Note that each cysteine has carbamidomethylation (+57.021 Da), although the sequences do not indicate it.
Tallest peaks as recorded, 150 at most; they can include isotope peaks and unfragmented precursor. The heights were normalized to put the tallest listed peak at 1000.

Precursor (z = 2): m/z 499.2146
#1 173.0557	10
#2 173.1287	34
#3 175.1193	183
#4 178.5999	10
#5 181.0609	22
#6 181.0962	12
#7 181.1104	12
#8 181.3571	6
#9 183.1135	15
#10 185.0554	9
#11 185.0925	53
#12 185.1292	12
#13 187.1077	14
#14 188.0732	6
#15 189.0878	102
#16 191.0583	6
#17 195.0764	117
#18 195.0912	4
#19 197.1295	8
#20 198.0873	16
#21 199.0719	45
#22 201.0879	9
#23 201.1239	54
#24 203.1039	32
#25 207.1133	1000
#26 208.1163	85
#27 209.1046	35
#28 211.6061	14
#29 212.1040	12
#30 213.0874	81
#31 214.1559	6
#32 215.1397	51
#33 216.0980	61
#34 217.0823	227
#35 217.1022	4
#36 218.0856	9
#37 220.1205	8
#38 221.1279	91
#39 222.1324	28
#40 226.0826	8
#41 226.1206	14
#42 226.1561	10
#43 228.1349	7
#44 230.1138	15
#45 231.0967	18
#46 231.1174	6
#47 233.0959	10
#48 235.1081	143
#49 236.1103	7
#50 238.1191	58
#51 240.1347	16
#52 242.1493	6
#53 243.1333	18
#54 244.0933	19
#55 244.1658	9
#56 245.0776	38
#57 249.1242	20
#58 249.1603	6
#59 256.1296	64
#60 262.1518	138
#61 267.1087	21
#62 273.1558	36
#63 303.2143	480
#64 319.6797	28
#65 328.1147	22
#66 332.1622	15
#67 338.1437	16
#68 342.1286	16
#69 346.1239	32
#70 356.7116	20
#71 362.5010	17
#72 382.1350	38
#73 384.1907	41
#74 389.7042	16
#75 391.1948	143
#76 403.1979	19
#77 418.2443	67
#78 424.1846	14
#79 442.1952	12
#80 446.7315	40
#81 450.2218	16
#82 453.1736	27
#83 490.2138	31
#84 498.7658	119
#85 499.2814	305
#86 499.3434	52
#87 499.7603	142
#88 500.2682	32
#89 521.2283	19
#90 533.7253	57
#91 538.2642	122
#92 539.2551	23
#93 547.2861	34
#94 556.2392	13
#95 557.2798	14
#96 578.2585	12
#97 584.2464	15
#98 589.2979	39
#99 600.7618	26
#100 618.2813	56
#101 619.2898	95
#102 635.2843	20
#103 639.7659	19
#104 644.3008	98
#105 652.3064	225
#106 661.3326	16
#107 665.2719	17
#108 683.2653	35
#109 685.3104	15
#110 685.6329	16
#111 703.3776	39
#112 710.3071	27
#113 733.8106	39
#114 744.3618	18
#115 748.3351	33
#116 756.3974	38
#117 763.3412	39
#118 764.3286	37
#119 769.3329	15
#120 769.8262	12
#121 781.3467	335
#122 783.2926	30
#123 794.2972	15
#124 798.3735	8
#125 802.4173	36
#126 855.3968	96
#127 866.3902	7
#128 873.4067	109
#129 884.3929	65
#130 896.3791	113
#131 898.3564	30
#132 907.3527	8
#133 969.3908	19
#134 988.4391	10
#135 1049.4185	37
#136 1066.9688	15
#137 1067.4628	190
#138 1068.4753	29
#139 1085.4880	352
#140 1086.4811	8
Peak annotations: y1+ at 175.1193, y2+ at 262.1518, y3+ at 391.1948, y4+ at 538.2642, y5+ at 652.3064, y6+ at 781.3467, y7+ at 896.3791, b2+ at 217.0823, b3+ at 346.1239, y5-NH3+ at 635.2843, y6-H2O+ at 763.3412, y6-NH3+ at 764.3286, b2-H2O+ at 199.0719, b3-H2O+ at 328.1147, a2+ at 189.0878, parent-H2O++ at 490.2138, b2+ M+1 at 218.0856
Plausible peptides:
1. TDENFESR (confidence 99%)
Chemical formula: C40H60N12O18 | Monoisotopic mass: 996.4149 Da | Error: -0.2 ppm | Intensity explained: 24% | Source protein: Protein disulfide-isomerase A3 (Pdia3, P27773) | Peptide ends: one end was not made by the enzyme

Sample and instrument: The sample originates from Mus musculus. The sample: strain: NOD; material: pancreatic islets. Proteins were digested with trypsin. Acquired on timsTOF. Charge deconvolution was applied to those fragments whose charge was readable.